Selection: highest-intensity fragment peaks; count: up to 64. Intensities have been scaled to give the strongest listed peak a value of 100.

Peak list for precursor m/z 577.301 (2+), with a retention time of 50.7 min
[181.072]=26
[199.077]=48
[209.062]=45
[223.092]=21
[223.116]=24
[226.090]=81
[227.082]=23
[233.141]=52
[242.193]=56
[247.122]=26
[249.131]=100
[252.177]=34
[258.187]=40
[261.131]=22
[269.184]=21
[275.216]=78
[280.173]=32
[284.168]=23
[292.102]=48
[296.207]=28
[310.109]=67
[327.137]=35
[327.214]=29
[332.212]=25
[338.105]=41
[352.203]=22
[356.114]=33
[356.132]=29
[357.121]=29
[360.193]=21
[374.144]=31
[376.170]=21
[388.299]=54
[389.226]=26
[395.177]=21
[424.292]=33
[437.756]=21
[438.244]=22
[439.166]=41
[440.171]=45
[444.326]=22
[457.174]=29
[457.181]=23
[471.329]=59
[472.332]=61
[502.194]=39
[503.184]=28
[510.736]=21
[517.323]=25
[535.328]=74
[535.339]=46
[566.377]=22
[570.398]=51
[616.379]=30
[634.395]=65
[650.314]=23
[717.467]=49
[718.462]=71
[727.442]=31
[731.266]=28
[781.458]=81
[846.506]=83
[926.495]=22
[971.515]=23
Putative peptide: ENEFVM[+15.9949]LKK, high
Modifications: oxidation on M6; Explained intensity: 25%; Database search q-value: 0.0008; Neutral mass: 1152.587 Da; Specificity: one end was not made by the enzyme; Order not fixed by the main ion series: E1-E3, L7-K9
Labelled peaks: 356.114 -> b3-NH3+ | 388.299 -> y3+ | 471.329 -> y4-CH4SO+ | 502.194 -> b4-H2O+ | 503.184 -> b4-NH3+ | 535.328 -> y4+ | 570.398 -> y5-CH4SO+ | 634.395 -> y5+ | 717.467 -> y6-CH4SO+ | 781.458 -> y6+ | 846.506 -> y7-CH4SO+

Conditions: Experimental condition: organism: adeno-associated virus (recombinant vector); strain: AAV serotype 5; material: purified recombinant AAV vector preparation. The digest was prepared with Asp-N. The data come from timsTOF fleX MALDI-2.